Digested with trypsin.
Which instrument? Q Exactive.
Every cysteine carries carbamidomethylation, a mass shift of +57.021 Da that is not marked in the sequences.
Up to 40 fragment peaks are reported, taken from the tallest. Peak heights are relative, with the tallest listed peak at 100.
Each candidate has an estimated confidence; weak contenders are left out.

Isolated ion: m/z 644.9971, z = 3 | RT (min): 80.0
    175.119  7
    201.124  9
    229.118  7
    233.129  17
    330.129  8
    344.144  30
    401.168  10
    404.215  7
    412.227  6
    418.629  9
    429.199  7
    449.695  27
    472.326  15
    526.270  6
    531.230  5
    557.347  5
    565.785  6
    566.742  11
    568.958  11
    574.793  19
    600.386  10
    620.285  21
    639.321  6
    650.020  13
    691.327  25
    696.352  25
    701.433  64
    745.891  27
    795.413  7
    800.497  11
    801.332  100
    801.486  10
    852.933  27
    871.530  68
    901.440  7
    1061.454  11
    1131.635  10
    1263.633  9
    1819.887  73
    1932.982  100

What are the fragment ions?
404.215 is y4 | 620.285 is y6 +SE | 691.327 is y7 +A | 574.793 is y11^2 | 696.352 is y13^2 +KD | 745.891 is y14^2 +V | 795.413 is y15^2 +V | 852.933 is y16^2 +D | 568.958 is y16^3 | 1819.887 is y17 +D | 229.118 is b2 +ID | 344.144 is b3 +D | 565.785 is y11-H2O^2 | 901.440 is y17-H2O^2 | 201.124 is a2 | 639.321 is p-NH3^3 | 1932.982 is p | 330.129 is internal-DDV | 429.199 is internal-DDVV

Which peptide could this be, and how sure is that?
- IDDVVKDLTDKASEAADK (99%)
Likely interfering peptide: RPSANCDPYAVTQALIR (3+, m/z 644.66): 175.119 is y1 | 412.227 is b4 | 472.326 is y4 | 526.270 is b5 | 701.433 is y6 | 800.497 is y7 | 801.332 is b7 | 871.530 is y8